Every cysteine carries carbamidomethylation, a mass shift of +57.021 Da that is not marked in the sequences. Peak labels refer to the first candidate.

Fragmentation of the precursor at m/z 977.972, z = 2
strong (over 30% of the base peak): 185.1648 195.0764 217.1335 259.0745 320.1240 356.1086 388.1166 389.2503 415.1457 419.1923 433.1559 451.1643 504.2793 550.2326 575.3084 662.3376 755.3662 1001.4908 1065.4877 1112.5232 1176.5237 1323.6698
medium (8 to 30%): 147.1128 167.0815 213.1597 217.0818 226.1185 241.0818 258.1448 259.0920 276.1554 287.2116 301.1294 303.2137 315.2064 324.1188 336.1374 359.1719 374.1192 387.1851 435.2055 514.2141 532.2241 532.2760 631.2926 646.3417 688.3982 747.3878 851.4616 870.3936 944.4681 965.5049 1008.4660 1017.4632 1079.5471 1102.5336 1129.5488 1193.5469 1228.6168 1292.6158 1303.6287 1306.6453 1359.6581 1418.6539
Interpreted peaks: 147.1128 y1, 185.1648 a2, 213.1597 b2, 258.1448 y2-H2O, 276.1554 y2, 320.1240 int(DGF), 336.1374 int(GFM), 359.1719 int(MVQ), 387.1851 y3-H2O, 435.2055 int(GFMV), 451.1643 int(DGFM), 504.2793 a5, 532.2760 b5, 575.3084 y5, 646.3417 y6, 747.3878 y7, 944.4681 y10-CH4SO, 1001.4908 y11-CH4SO, 1008.4660 y10, 1065.4877 y11, 1129.5488 y12-CH4SO, 1176.5237 y12-NH3, 1193.5469 y12, 1228.6168 y13-CH4SO, 1292.6158 y13, 1359.6581 y14-CH4SO
Likeliest peptide: VIDGFMVQGGGM(ox)TAGLEEK, 0.99
Chemical formula: C83H135N21O29S2
Calculated mass: 1953.9176 Da
Share of listed intensity explained: 42%
Bond coverage: 11 of 18
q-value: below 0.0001
Precursor neutral mass: 1953.929 Da

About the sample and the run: Material from Aliivibrio salmonicida LFI1238 was analysed. Recorded for this sample: strain: LFI1238; medium: minimal medium with 1% beta-chitin as sole carbon source; time: mid-exponential phase. Protein digestion was performed with trypsin. Acquisition: HCD on Q Exactive.